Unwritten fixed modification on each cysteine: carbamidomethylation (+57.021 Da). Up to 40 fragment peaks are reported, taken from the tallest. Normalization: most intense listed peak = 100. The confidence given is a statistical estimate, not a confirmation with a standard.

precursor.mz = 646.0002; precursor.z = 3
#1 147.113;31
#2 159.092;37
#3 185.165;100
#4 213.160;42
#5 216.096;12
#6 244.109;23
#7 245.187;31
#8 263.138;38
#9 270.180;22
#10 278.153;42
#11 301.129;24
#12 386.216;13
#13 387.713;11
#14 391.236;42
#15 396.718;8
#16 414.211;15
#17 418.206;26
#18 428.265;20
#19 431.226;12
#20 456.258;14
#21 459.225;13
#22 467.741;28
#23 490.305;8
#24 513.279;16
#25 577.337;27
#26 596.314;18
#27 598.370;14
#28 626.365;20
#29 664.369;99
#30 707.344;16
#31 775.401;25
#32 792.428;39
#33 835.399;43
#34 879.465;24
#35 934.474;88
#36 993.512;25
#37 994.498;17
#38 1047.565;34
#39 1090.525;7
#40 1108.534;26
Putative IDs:
- VLGWGLTTDGGSQSSVLMK (prob. 99%)
Calculated mass: 1934.9772 Da
Mass error: +0.8 ppm
Share of listed intensity explained: 68%
Bonds covered: 15 of 18
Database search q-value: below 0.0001
Species: Nezara viridula
Annotation: 185.165 [a2], 664.369 [y6], 278.153 [y2], 391.236 [y3], 213.160 [b2], 792.428 [y7], 159.092 [immonium W], 147.113 [y1], 577.337 [y5], 1108.534 [y11], 993.512 [y10], 775.401 [y7-NH3], 301.129 [int(GWG)], 879.465 [y8], 244.109 [int(GW)], 270.180 [b3], 428.265 [a4], 626.365 [b6], 513.279 [b5], 414.211 [int(LGWG)], 598.370 [a6], 456.258 [b4], 431.226 [y8-H2O++], 216.096 [int(SQ)], 387.713 [y7-H2O++], 490.305 [y4], 396.718 [y7++], 1090.525 [y11-H2O]

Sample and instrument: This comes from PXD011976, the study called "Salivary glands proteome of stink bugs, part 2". The origin of the sample is Nezara viridula. Sample conditions: material: salivary glands; sex and stage: mature female; extract: soluble protein extract, trypsin digest. Digestion was done with trypsin. These spectra were measured on Q Exactive Plus.